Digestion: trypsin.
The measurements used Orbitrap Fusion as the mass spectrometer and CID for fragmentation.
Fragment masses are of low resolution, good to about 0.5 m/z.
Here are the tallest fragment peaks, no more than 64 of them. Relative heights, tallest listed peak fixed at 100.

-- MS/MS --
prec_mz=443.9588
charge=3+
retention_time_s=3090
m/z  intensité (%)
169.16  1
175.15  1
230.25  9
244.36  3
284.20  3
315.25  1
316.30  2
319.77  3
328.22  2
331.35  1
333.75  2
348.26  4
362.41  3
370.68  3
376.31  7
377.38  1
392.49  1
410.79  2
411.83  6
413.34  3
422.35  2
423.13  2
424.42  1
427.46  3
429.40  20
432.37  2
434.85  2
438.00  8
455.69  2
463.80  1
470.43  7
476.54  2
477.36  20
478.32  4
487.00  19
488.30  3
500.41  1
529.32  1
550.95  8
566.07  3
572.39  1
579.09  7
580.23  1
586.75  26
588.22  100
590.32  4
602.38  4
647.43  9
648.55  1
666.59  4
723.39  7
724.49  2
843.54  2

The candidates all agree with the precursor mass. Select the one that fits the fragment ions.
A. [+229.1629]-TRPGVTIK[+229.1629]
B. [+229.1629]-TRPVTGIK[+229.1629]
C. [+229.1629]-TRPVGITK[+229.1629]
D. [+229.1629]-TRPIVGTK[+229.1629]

C
Compare the matched b and y ions: 10 for A, 10 for B, 12 for C and 9 for D.

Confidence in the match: confident
Peak annotations: y2 477.36 | y4 647.43 | parent-H2O^3 438.00 | b5-NH3 723.39 | y1 376.31 | y2 13C 478.32 | y3 590.32 | y6-H2O^2 413.34 | b2^2 244.36 | b6^2 427.46 | b5^2 370.68 | y6^2 422.35 | y6 843.54 | b5-NH3 13C 724.49 | y1 13C 377.38 | y4 13C 648.55